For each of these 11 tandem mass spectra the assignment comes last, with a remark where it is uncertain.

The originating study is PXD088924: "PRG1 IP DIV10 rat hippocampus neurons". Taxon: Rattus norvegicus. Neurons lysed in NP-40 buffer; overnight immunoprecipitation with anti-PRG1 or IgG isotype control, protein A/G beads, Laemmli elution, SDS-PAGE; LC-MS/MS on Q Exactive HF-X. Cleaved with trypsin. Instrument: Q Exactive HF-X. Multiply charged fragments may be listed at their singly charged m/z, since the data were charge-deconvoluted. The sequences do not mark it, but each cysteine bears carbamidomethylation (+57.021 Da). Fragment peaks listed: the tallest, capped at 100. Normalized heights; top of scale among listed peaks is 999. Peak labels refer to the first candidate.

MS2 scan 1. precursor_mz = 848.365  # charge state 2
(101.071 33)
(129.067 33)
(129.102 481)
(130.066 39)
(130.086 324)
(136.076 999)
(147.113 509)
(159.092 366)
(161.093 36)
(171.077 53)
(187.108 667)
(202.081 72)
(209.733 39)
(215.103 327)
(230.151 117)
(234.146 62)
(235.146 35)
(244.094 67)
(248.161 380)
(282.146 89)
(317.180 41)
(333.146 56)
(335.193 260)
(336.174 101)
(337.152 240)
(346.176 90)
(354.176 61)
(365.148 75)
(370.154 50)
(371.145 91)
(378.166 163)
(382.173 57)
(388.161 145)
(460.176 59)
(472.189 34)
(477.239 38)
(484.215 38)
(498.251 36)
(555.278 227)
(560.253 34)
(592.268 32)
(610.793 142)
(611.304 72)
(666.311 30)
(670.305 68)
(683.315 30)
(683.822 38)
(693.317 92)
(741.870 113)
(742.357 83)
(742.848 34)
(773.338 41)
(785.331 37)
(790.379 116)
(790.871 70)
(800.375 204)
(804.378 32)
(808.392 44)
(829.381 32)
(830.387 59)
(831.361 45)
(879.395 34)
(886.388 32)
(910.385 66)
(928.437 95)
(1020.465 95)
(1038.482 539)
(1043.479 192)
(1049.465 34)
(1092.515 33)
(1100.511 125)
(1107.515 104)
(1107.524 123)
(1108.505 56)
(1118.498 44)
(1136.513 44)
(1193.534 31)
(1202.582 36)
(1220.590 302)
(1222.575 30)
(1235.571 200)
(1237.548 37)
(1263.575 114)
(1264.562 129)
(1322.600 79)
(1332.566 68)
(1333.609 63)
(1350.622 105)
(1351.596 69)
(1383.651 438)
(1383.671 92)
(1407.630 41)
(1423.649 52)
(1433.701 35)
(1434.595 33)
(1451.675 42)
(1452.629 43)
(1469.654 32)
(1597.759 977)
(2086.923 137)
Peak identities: none
Match: unidentified
Neutral mass: 1694.715 Da

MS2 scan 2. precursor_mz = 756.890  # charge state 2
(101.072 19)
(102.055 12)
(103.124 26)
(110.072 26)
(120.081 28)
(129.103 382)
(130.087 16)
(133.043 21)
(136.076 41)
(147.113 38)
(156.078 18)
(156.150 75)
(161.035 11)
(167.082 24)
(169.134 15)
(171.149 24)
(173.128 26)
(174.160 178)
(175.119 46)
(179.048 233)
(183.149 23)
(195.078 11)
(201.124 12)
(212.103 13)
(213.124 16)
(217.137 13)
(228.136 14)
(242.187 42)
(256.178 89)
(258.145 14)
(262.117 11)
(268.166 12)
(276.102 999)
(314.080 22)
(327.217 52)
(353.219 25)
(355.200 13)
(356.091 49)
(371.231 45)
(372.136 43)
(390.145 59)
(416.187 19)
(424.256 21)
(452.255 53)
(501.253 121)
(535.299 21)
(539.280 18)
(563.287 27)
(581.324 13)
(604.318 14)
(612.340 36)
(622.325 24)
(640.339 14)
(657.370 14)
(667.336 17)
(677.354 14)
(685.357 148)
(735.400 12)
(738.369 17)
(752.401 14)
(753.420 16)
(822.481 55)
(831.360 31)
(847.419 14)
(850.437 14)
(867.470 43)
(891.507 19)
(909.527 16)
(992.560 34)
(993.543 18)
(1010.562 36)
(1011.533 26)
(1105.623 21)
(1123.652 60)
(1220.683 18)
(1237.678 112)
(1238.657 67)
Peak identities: 102.055 = immonium E, 133.043 = immonium C(cam), 173.128 = int IS-28, 179.048 = y1, 201.124 = int IS, 212.103 = int NP, 228.136 = int IN, 242.187 = b2, 268.166 = int GPI, 276.102 = y2, 353.219 = b3-18, 355.200 = b7(2+), 371.231 = b3, 372.136 = y3-18, 390.145 = y3, 452.255 = int PSGPI, 612.340 = b6, 822.481 = b8, 891.507 = b9-18, 992.560 = b10-18, 993.543 = b10-17, 1010.562 = b10, 1105.623 = b11-18, 1123.652 = b11, 1237.678 = b12
Match: KLEPSGPISTINPC - 0.99
Calculated mass: 1511.7654 Da
Neutral mass: 1511.765 Da
Specificity: one end was not made by the enzyme

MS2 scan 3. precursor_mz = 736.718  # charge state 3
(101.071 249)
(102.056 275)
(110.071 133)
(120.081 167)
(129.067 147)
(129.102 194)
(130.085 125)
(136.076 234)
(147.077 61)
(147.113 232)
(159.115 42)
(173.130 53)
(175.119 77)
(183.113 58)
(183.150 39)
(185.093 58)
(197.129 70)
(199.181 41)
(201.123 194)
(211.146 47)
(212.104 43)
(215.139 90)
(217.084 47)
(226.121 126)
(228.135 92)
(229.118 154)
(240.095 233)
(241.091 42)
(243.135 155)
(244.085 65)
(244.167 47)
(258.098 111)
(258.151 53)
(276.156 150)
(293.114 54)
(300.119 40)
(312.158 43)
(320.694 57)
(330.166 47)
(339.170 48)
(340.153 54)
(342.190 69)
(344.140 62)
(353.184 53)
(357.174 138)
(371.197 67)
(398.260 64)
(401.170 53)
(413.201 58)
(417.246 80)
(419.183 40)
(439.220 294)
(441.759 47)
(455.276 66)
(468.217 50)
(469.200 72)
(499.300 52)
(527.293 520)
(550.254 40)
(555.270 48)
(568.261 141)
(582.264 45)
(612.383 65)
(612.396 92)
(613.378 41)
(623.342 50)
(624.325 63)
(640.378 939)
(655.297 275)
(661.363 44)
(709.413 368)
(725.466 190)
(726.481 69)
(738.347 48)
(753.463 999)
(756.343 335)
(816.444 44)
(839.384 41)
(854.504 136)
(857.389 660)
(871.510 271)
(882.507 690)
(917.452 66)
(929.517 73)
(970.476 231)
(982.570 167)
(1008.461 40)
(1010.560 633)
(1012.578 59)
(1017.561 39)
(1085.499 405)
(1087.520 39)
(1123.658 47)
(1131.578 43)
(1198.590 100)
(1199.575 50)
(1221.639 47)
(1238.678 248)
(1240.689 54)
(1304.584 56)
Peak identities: 101.071 = immonium Q, 102.056 = immonium E, 129.102 = y1-18, 130.085 = y1-17, 136.076 = immonium Y, 147.113 = y1, 197.129 = int IT-18, 201.123 = int LD-28, 215.139 = int IT, 217.084 = int SE, 229.118 = int LD, 243.135 = int EI, 276.156 = y2, 293.114 = int EY, 312.158 = int DIT-18, 320.694 = b5(2+), 330.166 = int DIT, 357.174 = int QLD, 439.220 = y3, 441.759 = b7(2+), 499.300 = a4, 527.293 = b4, 550.254 = y4-18, 568.261 = y4, 612.383 = a5, 623.342 = b5-17, 640.378 = b5, 655.297 = y5, 725.466 = a6, 753.463 = b6, 756.343 = y6, 839.384 = y7-18, 857.389 = y7, 882.507 = b7, 970.476 = y8, 982.570 = a8, 1010.560 = b8, 1085.499 = y9, 1123.658 = b9, 1198.590 = y10, 1221.639 = b10-17, 1238.678 = b10
Match: RIQEILEQLDITTSEYEK - 0.75
Neutral mass: 2207.132 Da

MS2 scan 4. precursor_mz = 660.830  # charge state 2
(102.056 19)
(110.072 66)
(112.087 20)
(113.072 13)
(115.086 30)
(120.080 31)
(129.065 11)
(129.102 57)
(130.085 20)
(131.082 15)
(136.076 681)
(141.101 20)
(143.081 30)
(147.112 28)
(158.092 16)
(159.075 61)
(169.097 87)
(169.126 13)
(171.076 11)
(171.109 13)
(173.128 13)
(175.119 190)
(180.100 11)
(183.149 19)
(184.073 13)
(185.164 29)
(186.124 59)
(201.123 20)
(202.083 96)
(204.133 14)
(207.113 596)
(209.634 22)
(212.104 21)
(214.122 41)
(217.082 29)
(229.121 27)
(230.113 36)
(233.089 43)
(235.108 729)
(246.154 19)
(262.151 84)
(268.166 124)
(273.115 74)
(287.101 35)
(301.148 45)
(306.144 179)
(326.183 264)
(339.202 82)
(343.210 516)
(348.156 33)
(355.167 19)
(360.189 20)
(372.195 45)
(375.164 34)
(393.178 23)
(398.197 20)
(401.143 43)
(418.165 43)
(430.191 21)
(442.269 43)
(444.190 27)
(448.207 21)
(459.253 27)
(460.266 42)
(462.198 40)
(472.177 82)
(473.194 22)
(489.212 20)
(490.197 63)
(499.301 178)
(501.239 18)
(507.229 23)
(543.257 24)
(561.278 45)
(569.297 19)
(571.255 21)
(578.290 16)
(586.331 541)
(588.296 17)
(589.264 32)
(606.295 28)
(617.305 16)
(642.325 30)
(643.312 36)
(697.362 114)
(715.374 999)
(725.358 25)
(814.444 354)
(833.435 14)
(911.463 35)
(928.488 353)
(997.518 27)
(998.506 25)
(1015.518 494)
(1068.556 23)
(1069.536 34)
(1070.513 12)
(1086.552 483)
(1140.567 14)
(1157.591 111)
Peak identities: 102.056 = immonium E, 112.087 = immonium R-17, 129.065 = int AG, 136.076 = immonium Y, 141.101 = int PA-28, 158.092 = y1-17, 169.097 = int PA, 175.119 = y1, 184.073 = int SN-18, 202.083 = int SN, 207.113 = a2, 217.082 = int ES, 235.108 = b2, 246.154 = y2, 268.166 = int VPA, 326.183 = y3-17, 343.210 = y3, 499.301 = y5, 569.297 = y6-17, 578.290 = a6, 586.331 = y6, 589.264 = b6-17, 606.295 = b6, 697.362 = y7-18, 715.374 = y7, 1068.556 = y11-18, 1069.536 = y11-17, 1086.552 = y11, 1140.567 = y12-17, 1157.591 = y12
Match: YAGSNLESGVPAR - 0.75
Neutral mass: 1319.645 Da

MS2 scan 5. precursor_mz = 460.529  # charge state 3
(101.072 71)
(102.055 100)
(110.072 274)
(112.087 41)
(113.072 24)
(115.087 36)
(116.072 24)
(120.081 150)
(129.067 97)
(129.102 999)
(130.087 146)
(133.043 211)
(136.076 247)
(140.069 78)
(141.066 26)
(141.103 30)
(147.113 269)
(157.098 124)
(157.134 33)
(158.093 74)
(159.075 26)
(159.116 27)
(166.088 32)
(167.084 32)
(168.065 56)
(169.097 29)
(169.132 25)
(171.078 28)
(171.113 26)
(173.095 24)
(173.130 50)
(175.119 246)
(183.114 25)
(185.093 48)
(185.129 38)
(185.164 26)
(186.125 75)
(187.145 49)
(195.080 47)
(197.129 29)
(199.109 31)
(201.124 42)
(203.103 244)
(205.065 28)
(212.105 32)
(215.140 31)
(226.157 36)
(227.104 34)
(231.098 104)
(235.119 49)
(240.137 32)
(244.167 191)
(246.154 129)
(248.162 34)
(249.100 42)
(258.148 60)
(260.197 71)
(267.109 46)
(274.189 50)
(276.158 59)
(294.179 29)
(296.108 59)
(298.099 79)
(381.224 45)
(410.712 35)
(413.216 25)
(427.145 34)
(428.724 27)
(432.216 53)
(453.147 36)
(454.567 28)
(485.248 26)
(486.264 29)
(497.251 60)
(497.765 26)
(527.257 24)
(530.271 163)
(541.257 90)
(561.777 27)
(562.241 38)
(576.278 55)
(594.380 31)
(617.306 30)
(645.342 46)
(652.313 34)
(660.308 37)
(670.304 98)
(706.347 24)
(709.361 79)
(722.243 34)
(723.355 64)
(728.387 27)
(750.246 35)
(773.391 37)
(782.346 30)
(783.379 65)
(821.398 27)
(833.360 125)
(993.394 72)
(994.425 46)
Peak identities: 102.055 = immonium E, 110.072 = immonium H, 129.102 = a2, 130.087 = y1-17, 133.043 = immonium C(cam), 136.076 = immonium Y, 147.113 = y1, 157.098 = b2, 226.157 = y2-18, 240.137 = b3-18, 244.167 = y2, 258.148 = b3, 381.224 = y3, 453.147 = int ECY, 541.257 = y4, 670.304 = y5, 833.360 = y6, 993.394 = y7
Match: GVTECYECHPK - 0.99
Calculated mass: 1378.5646 Da
Protein: SUMO-activating enzyme subunit 2 (Uba2, B1WC32)
Organism: Rattus norvegicus
Neutral mass: 1378.565 Da

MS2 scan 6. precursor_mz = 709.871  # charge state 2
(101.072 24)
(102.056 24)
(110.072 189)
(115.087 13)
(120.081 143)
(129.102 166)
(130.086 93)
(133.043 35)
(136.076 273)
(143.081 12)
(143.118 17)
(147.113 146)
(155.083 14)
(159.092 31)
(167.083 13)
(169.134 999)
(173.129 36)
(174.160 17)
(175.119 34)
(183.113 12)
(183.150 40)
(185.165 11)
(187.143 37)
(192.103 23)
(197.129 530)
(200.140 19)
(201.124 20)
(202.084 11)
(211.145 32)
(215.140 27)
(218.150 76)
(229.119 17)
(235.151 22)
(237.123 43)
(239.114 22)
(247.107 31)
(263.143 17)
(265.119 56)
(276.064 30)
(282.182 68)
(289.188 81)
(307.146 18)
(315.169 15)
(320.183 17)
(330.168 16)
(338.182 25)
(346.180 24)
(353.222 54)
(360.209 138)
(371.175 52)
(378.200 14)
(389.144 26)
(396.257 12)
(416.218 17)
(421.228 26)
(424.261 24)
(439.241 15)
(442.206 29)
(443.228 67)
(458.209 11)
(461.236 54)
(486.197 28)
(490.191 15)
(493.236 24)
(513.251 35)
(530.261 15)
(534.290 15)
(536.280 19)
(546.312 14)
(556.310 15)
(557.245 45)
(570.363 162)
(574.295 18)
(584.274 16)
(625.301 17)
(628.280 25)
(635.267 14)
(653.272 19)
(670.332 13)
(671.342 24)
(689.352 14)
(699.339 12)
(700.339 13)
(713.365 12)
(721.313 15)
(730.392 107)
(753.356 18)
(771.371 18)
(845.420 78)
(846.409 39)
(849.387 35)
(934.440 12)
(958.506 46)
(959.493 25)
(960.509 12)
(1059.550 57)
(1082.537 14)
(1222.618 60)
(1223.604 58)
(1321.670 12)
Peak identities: 115.087 = int AA-28, 129.102 = y1-18, 130.086 = y1-17, 133.043 = immonium C(cam), 136.076 = immonium Y, 143.081 = int AA, 147.113 = y1, 169.134 = a2, 183.150 = int PL-28, 187.143 = int TL-28, 197.129 = b2, 200.140 = y2-18, 201.124 = y2-17, 211.145 = int PL, 215.140 = int TL, 218.150 = y2, 229.119 = int LD, 237.123 = int YT-28, 247.107 = int YT-18, 265.119 = int YT, 276.064 = int DC, 282.182 = int PLA, 289.188 = y3, 330.168 = int TLD, 353.222 = int PLAA, 371.175 = int CPL, 378.200 = int YTL, 443.228 = b4-18, 461.236 = b4, 556.310 = b5-18, 570.363 = y6, 671.342 = b6-18, 689.352 = b6, 713.365 = y7-17, 730.392 = y7, 845.420 = y8, 849.387 = b7, 958.506 = y9, 1059.550 = y10, 1222.618 = y11
Match: PVYTLDCPLAAAK - 0.99
Calculated mass: 1417.7275 Da
Protein: Alanine--tRNA ligase, cytoplasmic (Aars1, P50475)
Organism: Rattus norvegicus
Neutral mass: 1417.727 Da

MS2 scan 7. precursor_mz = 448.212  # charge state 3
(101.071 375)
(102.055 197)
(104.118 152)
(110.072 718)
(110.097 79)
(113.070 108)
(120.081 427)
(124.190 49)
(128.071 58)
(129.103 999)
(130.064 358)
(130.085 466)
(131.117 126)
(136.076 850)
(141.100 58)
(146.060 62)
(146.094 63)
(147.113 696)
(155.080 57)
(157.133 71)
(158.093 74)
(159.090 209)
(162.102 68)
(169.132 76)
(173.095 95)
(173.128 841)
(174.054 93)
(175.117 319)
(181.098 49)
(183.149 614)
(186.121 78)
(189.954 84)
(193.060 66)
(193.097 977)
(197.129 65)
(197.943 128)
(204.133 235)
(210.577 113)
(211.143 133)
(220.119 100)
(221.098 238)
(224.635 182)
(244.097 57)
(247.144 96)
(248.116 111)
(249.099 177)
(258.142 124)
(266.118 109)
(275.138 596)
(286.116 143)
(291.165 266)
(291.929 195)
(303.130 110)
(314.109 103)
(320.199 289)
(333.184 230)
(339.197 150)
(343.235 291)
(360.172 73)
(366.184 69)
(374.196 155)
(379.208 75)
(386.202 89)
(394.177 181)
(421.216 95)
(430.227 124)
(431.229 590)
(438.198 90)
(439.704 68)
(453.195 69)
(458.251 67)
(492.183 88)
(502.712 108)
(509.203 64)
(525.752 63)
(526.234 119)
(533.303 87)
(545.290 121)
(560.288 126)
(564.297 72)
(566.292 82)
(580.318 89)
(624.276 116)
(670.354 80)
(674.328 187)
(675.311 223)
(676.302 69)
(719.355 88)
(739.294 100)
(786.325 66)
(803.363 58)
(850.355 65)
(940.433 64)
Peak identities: 101.071 = immonium Q, 110.072 = immonium H, 129.103 = y1-18, 130.085 = y1-17, 147.113 = y1, 159.090 = immonium W, 183.149 = a2, 186.121 = y2-18, 204.133 = y2, 211.143 = b2, 291.165 = y3, 339.197 = b3, 360.172 = b6(2+), 379.208 = int IQH, 438.198 = y4, 458.251 = b4-18, 502.712 = y8(2+), 509.203 = int QHQD, 624.276 = y5, 719.355 = b6, 739.294 = y6, 803.363 = y7-64, 850.355 = y7-17
Match: PIQHQDWM[+15.9949]SGK - 0.98
Calculated mass: 1341.6136 Da
Neutral mass: 1341.614 Da
Specificity: one end was not made by the enzyme

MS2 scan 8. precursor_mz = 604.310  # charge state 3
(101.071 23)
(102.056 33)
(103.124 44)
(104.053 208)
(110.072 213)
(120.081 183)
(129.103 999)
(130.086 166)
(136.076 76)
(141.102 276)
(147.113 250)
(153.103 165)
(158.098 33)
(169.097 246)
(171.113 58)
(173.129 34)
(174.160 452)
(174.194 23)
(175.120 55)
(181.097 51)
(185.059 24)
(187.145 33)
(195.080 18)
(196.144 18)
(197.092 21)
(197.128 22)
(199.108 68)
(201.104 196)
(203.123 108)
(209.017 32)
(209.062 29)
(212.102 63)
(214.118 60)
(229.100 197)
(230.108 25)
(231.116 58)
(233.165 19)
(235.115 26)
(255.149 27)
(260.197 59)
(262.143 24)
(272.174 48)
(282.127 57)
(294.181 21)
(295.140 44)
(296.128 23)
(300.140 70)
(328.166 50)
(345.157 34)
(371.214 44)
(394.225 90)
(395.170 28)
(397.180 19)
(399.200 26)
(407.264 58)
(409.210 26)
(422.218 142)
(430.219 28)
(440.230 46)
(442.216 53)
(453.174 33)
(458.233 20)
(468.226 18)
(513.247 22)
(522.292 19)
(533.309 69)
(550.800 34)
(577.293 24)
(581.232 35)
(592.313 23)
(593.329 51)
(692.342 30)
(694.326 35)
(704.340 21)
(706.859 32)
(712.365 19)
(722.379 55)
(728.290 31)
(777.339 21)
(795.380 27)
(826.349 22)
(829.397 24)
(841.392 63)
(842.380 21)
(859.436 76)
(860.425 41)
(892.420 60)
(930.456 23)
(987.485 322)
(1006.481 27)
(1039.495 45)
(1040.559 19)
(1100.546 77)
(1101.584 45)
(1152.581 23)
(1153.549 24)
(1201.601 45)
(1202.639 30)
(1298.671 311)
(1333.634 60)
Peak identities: 102.056 = immonium E, 104.053 = immonium M, 110.072 = immonium H, 120.081 = immonium F, 129.103 = y1-18, 130.086 = y1-17, 141.102 = a2, 147.113 = y1, 169.097 = b2, 260.197 = y2, 282.127 = b3-18, 300.140 = b3, 345.157 = int MVN, 371.214 = a4, 395.170 = int GAHE, 399.200 = b4, 407.264 = y3, 430.219 = y7(2+), 453.174 = int HEAD, 513.247 = b5, 522.292 = y4, 550.800 = y10(2+), 592.313 = y11-18(2+), 593.329 = y5, 694.326 = b7-17, 706.859 = y13(2+), 722.379 = y6, 859.436 = y7, 930.456 = y8, 987.485 = y9, 1201.601 = y11, 1298.671 = y12
Match: APMVNPTLGAHEADFLK - 0.99
Calculated mass: 1809.9084 Da
Protein: proton-translocating NAD(P)(+) transhydrogenase (Nnt, A0A8I6A0P0)
Organism: Rattus norvegicus
Neutral mass: 1809.908 Da

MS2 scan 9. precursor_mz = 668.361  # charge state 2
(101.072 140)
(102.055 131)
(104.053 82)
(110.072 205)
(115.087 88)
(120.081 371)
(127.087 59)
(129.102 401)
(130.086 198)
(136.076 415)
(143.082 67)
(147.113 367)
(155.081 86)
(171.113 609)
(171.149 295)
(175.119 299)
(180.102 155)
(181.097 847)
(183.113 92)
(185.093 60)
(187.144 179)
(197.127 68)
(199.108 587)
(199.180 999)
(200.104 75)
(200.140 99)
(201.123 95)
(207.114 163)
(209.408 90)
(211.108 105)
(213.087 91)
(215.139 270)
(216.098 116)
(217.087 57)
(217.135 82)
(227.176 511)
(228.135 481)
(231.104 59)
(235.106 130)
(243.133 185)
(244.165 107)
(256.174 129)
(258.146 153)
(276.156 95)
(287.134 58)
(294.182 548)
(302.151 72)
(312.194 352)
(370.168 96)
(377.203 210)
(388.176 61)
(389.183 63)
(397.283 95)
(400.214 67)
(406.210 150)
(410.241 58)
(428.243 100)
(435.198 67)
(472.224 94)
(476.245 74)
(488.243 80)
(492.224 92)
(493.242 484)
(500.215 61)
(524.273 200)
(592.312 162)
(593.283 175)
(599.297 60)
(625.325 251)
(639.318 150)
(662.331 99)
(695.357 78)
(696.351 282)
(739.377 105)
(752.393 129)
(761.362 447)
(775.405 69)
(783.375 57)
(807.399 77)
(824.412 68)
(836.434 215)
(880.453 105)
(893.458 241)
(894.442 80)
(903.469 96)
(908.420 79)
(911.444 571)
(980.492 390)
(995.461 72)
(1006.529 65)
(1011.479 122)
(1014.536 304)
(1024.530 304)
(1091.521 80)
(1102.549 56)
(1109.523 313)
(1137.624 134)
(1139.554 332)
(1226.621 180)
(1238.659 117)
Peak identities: 101.072 = immonium Q, 102.055 = immonium E, 120.081 = immonium F, 129.102 = y1-18, 130.086 = y1-17, 147.113 = y1, 171.113 = a2, 181.097 = b2-18, 199.108 = b2, 258.146 = y2-18, 276.156 = y2, 287.134 = int SQA, 294.182 = b3-18, 312.194 = b3, 377.203 = y3, 524.273 = y4, 625.325 = y5, 696.351 = y6, 807.399 = y7-17, 824.412 = y7, 911.444 = y8, 1006.529 = y9-18, 1024.530 = y9, 1137.624 = y10, 1238.659 = y11
Match: PTLLSQATFTEK - 0.99
Calculated mass: 1334.7082 Da
Protein: Nuclear pore complex protein Nup107 (Nup107, P52590)
Organism: Rattus norvegicus
Neutral mass: 1334.707 Da

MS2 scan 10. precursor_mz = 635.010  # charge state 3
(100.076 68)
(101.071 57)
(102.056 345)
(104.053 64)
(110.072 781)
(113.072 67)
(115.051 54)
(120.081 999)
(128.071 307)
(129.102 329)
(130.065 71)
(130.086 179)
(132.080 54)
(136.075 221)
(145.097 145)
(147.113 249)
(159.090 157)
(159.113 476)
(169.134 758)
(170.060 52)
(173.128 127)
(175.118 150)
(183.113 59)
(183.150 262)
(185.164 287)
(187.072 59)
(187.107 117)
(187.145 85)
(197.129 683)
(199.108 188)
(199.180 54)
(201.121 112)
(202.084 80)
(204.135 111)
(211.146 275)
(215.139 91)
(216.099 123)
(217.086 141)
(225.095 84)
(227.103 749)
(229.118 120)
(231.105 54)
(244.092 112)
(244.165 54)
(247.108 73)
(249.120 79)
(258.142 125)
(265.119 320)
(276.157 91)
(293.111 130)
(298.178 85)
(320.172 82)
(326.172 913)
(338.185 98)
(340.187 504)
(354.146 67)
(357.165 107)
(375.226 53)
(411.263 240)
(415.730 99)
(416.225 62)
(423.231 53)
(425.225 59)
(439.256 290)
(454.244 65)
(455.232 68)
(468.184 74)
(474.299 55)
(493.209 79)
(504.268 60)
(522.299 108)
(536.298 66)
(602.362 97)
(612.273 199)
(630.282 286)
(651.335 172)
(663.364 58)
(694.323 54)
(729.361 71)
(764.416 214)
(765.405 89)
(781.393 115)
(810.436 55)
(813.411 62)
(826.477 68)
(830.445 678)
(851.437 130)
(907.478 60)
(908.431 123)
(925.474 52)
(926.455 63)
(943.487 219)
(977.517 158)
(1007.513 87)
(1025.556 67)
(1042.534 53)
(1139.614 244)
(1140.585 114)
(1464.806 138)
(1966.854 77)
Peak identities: 102.056 = immonium E, 110.072 = immonium H, 129.102 = y1-18, 130.086 = y1-17, 147.113 = y1, 183.150 = a2, 211.146 = b2, 326.172 = int PEV, 340.187 = b3, 411.263 = a4, 439.256 = b4, 536.298 = b5, 612.273 = y5-18, 630.282 = y5, 651.335 = int PEVPVE, 729.361 = y6, 764.416 = b7, 925.474 = y8-18, 926.455 = y8-17, 943.487 = y8, 1042.534 = y9, 1139.614 = y10
Match: LPEVPVEPVLTVH[+15.9949]SENK - 0.65
Neutral mass: 1902.008 Da

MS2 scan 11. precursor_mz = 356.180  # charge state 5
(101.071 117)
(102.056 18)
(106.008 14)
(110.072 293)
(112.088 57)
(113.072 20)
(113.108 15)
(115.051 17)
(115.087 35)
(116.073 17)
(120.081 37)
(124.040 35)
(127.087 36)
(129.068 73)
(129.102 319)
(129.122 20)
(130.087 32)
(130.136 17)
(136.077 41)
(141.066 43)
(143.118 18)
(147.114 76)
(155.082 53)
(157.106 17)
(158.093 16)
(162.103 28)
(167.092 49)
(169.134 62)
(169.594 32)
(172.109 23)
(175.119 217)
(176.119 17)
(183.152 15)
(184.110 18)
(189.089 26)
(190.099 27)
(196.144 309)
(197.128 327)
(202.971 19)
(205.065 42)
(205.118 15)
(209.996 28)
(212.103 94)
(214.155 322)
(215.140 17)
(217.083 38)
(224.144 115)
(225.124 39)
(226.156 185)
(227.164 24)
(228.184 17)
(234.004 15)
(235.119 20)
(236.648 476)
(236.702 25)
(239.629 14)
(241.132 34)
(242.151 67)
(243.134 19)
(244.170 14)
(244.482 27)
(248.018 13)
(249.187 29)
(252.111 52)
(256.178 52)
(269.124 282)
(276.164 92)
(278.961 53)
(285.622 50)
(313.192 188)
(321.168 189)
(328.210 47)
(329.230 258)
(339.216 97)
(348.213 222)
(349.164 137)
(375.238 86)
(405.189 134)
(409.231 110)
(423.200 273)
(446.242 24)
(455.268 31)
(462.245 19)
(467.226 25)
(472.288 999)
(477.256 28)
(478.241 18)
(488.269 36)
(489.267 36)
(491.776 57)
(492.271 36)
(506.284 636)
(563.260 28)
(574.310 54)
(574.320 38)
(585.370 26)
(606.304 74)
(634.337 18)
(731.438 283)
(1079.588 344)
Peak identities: 110.072 = immonium H, 112.088 = immonium R-17, 127.087 = a2, 155.082 = b2, 158.093 = y1-17, 175.119 = y1, 184.110 = a3, 205.118 = y3(2+), 212.103 = b3, 241.132 = a4, 244.482 = y6(3+), 252.111 = int GGH, 269.124 = b4, 349.164 = int PGGH, 405.189 = b6-18, 409.231 = y3, 423.200 = b6, 491.776 = y9(2+), 506.284 = y4, 563.260 = b8-64, 574.310 = int PGGHPK, 731.438 = y6, 1079.588 = y10
Match: PGGGPGM[+15.9949]GAPGGHPKPPHR - 0.85; PGGGP[+15.9949]GMGAPGGHPKPPHR - 0.10
Calculated mass: 1775.8638 Da
Protein: Splicing factor proline and glutamine rich (Sfpq, A0ABZ3NND6)
Organism: Rattus norvegicus
Neutral mass: 1775.864 Da